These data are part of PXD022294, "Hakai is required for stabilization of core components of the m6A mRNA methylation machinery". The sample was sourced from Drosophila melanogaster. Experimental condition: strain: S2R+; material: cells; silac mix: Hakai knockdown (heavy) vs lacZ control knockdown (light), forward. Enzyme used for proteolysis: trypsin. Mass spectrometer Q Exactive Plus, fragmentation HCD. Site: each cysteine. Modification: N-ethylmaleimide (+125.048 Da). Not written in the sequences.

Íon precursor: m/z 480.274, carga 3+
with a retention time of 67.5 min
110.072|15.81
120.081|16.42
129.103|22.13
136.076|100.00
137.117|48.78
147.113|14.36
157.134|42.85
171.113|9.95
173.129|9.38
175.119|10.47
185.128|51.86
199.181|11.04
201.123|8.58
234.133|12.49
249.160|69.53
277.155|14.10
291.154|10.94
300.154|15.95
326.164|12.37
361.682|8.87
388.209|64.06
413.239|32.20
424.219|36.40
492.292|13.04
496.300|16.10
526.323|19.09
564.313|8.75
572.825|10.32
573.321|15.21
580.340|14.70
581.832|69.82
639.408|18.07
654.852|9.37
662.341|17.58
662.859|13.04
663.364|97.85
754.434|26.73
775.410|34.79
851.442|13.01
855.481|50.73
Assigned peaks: [(185.128, "y1"), (300.154, "y2"), (413.239, "y3"), (526.323, "y4"), (639.408, "y5"), (754.434, "y6"), (855.481, "y7"), (496.300, "y8^2"), (581.832, "y10^2"), (663.364, "y11^2"), (277.155, "b2"), (572.825, "y10-H2O^2"), (573.321, "y10-NH3^2"), (654.852, "y11-NH3^2"), (249.160, "a2"), (136.076, "Imm-Y")]
Best candidate: IYGNK[Label:13C(6)15N(2)]TDLLIDR[Label:13C(6)15N(4)] [firm]
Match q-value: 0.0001
Protein match: Ethanolamine kinase (eas, P54352)
Species: Drosophila melanogaster
Neutral mass: 1437.800 Da